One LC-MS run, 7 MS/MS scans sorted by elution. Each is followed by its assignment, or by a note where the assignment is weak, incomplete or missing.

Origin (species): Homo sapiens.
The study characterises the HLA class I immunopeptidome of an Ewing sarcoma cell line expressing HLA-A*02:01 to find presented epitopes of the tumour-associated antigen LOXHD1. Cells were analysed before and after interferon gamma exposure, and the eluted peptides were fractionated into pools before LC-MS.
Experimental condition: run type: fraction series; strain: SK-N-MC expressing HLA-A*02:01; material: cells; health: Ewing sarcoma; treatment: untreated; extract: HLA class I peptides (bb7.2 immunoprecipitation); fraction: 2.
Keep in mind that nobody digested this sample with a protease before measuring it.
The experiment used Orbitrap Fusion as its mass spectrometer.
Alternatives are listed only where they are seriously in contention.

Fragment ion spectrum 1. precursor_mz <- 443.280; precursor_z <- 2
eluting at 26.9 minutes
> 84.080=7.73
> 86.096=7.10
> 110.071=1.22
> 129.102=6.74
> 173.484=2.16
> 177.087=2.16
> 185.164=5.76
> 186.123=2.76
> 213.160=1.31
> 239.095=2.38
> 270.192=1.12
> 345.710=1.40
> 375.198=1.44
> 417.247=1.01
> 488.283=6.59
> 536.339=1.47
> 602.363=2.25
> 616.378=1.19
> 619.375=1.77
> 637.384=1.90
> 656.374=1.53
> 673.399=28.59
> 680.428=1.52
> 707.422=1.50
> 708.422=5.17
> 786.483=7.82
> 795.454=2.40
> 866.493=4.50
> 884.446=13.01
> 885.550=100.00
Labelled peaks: 375.198: y3; 488.283: y4; 616.378: y5; 673.399: y6; 786.483: y7; 213.160: b2; 656.374: y6-NH3; 185.164: a2; 885.550: parent; 84.080: Imm-K-NH3; 86.096: Imm-L/I
Leading candidate: VLGKIERA
Estimated confidence: 95%
Alternative assignments: -
Modified residues: none
Elemental formula: C39H72N12O11
Calculated mass: 884.5444 Da
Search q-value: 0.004
Protein: Endothelial differentiation-related factor 1 (EDF1, O60869)
Residues: 120-127

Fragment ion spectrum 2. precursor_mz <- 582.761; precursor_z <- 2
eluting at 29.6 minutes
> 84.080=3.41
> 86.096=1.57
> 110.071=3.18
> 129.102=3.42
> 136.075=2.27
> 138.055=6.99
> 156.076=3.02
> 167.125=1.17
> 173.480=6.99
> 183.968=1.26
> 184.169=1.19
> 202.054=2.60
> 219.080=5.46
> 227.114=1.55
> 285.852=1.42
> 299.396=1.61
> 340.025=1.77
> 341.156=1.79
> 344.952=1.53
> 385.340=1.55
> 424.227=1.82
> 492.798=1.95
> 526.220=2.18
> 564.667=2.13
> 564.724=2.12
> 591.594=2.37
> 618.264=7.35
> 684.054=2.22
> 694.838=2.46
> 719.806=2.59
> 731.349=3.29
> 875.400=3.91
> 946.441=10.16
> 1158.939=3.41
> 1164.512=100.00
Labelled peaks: 156.076: y1; 227.114: y2; 341.156: y3; 618.264: y6; 731.349: y7; 875.400: y9; 946.441: y10; 219.080: b2; 1164.512: parent; 86.096: Imm-L/I; 110.071: Imm-H; 136.075: Imm-Y
Leading candidate: AM(ox)AGSIGGYNAH
Estimated confidence: 98%
Alternative assignments: -
Modified residues: oxidation on M2
Elemental formula: C48H73N15O17S
Calculated mass: 1163.5030 Da
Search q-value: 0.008
Protein: 3-hydroxy-3-methylglutaryl-coenzyme A reductase (HMGCR, P04035)
Residues: 741-752

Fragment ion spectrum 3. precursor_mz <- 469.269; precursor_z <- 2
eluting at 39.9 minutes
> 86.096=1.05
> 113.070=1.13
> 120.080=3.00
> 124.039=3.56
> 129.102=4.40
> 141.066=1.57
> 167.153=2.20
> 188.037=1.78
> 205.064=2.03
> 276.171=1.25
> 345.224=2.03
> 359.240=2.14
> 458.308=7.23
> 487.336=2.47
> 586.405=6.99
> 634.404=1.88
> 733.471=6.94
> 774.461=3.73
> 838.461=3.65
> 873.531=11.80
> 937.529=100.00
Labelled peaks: 345.224: y3; 458.308: y4; 586.405: y5; 733.471: y6; 205.064: b2; 141.066: b2-CH4SO; 937.529: parent; 86.096: Imm-L/I; 120.080: Imm-F
Leading candidate: GM(ox)FKIARV
Estimated confidence: 98%
Alternative assignments: -
Modified residues: oxidation on M2
Elemental formula: C42H72N12O10S
Calculated mass: 936.5215 Da
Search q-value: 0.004
Protein: Anaphase-promoting complex subunit 4 (ANAPC4, Q9UJX5)
Residues: 191-198

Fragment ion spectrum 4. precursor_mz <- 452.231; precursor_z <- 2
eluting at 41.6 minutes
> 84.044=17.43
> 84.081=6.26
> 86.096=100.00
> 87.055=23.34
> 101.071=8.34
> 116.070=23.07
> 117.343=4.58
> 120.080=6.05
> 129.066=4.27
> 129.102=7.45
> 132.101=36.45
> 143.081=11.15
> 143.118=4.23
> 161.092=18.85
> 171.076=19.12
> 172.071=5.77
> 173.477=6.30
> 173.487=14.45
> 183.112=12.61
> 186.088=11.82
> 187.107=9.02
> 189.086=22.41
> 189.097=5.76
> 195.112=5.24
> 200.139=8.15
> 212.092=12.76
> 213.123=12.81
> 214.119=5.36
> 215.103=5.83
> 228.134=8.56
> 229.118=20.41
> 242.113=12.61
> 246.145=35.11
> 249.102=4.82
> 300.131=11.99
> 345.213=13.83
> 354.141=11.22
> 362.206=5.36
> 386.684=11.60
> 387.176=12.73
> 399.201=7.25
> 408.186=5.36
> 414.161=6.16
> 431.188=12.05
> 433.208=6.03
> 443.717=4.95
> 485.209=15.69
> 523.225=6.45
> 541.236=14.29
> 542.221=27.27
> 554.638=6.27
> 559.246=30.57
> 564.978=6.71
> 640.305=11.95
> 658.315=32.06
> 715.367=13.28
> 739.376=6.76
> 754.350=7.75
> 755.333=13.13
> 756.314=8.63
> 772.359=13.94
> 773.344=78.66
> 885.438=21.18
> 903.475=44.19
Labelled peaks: 132.101: y1; 246.145: y2; 345.213: y3; 715.367: y7; 189.086: b2; 431.188: b5; 559.246: b6; 658.315: b7; 772.359: b8; 228.134: y2-H2O; 229.118: y2-NH3; 171.076: b2-H2O; 242.113: b3-H2O; 414.161: b5-NH3; 541.236: b6-H2O; 542.221: b6-NH3; 640.305: b7-H2O; 754.350: b8-H2O; 755.333: b8-NH3; 161.092: a2; 443.717: parent-NH3(2+); 172.071: NG internal; 186.088: AN internal; 214.119: VN internal; 300.131: NGQ internal; 399.201: NGQV internal; 84.044: Imm-Q-NH3; 86.096: Imm-L/I; 87.055: Imm-N; 101.071: Imm-Q
Leading candidate: STANGQVNL
Estimated confidence: 95%
Alternative assignments: -
Modified residues: none
Elemental formula: C36H62N12O15
Calculated mass: 902.4458 Da
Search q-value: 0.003
Protein: Zinc finger protein 148 (ZNF148, Q9UQR1)
Residues: 749-757

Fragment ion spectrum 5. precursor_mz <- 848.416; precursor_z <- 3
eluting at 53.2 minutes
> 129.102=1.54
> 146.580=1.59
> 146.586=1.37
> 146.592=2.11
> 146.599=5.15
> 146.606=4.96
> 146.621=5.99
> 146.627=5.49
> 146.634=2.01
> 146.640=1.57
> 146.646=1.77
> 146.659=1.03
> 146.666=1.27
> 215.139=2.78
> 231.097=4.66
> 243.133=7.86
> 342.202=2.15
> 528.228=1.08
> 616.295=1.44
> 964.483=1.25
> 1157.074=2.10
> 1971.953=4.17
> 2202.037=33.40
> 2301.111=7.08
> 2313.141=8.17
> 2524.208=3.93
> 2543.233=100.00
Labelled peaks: 231.097: y2; 616.295: y5; 2202.037: y20; 2301.111: y21; 243.133: b2; 342.202: b3; 964.483: b18(2+); 2313.141: b21; 1157.074: b21(2+); 215.139: a2; 2543.233: parent; 528.228: PATEE internal
Leading candidate: LEVPATEEIKETDGSSQIKQEPD
Estimated confidence: 60%
Alternative assignments: -

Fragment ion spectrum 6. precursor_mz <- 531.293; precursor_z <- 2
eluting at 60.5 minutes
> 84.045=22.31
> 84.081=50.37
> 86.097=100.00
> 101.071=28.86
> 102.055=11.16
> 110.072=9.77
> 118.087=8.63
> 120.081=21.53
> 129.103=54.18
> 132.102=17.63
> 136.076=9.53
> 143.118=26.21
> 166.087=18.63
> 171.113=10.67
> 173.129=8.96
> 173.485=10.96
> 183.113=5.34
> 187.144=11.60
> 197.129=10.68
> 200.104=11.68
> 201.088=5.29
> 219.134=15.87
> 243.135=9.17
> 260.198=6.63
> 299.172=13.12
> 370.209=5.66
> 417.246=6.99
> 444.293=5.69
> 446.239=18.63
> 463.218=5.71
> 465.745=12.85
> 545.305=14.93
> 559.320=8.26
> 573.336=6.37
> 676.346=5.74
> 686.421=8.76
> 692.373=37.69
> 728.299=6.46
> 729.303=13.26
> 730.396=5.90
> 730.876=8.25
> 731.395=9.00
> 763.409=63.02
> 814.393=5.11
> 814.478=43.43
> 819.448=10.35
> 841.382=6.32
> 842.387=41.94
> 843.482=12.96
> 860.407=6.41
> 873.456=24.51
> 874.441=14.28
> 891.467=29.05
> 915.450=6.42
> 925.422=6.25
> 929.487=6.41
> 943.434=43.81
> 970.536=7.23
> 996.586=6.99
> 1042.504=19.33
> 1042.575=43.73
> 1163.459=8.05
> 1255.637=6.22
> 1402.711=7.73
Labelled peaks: 132.102: y1; 417.246: y3; 545.305: y4; 692.373: y5; 763.409: y6; 891.467: y7; 446.239: y7(2+); 171.113: b2; 299.172: b3; 370.209: b4; 465.745: b8(2+); 873.456: y7-H2O; 874.441: y7-NH3; 143.118: a2; 84.045: Imm-E-H2O; 86.097: Imm-L/I; 101.071: Imm-Q; 102.055: Imm-E; 120.081: Imm-F
Leading candidate: GLQAFQERL
Estimated confidence: 98%
Alternative assignments: -
Modified residues: none
Elemental formula: C47H76N14O14
Calculated mass: 1060.5665 Da
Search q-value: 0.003
Protein: Nuclear pore complex protein Nup155 (NUP155, O75694)
Residues: 961-969
Likely co-fragmented peptide: VM(ox)GALEGLRV/2 at m/z 530.80, with 118.087: y1; 444.293: y4; 573.336: y5; 686.421: y6; 814.478: y8

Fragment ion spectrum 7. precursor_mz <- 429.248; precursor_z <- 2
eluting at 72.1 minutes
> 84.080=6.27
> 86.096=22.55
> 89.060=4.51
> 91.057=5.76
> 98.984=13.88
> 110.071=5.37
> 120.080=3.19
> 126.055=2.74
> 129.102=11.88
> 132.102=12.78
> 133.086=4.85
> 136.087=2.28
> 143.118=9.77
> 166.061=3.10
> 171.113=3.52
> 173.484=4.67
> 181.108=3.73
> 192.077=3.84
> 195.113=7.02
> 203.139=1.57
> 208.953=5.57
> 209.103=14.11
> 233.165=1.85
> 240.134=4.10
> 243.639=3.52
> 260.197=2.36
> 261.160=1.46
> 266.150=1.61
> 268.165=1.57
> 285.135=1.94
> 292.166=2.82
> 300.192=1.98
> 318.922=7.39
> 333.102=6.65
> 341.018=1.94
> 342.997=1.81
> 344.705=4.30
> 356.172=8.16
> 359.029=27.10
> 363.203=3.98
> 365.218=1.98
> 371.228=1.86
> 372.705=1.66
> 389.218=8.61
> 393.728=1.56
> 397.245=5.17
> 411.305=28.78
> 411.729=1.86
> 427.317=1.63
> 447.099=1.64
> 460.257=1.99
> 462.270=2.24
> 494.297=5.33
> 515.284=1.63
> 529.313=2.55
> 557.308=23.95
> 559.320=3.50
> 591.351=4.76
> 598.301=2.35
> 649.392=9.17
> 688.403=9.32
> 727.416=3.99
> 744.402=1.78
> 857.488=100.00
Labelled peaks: no ion series assigned
Leading candidate: unidentified
Some peaks fit a peptide that may have been co-isolated: GLPPPPPAL/2 at m/z 429.76, with 132.102: y1; 171.113: b2; 203.139: y2; 268.165: b3; 300.192: y3; 365.218: b4; 397.245: y4; 462.270: b5; 494.297: y5; 559.320: b6; 591.351: y6; 688.403: y7; 727.416: b8